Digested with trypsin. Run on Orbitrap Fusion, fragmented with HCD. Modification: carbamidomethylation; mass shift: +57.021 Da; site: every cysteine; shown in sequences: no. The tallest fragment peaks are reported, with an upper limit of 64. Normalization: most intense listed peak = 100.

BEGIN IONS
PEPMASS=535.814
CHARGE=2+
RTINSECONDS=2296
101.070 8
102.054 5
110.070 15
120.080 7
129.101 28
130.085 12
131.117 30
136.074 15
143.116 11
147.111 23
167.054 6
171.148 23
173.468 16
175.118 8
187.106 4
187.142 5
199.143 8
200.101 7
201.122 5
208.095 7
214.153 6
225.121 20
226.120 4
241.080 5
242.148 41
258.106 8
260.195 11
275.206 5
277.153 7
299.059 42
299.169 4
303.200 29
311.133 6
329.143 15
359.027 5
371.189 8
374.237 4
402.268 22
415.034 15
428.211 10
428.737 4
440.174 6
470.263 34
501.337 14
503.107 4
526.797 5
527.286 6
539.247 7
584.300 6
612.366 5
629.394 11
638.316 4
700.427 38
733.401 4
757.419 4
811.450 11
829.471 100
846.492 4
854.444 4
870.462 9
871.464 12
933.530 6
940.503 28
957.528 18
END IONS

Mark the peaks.
147.111	y1
303.200	y3
402.268	y4
501.337	y5
629.394	y6
700.427	y7
829.471	y8
957.528	y9
242.148	b2
371.189	b3
129.101	y1-18
130.085	y1-17
612.366	y6-17
940.503	y9-17
470.263	y9-18^2
225.121	b2-17
214.153	a2
171.148	int VV-28
199.143	int VV
200.101	int AQ
258.106	int QE
299.169	int AQV
311.133	int QEA-18
329.143	int QEA
428.211	int EAQV
101.070	imm Q
102.054	imm E

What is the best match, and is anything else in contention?
  IQEAQVVGVK (confidence 99%)

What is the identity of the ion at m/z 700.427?
Identity of m/z 700.427: y7 - the last 7 residues (AQVVGVK), charge 1+.

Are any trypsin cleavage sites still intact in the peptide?
None were missed.

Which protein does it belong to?
Acyl-synthetase family member mitochondrial (ROHU_031297, A0A498LNB8), residues 67 to 76.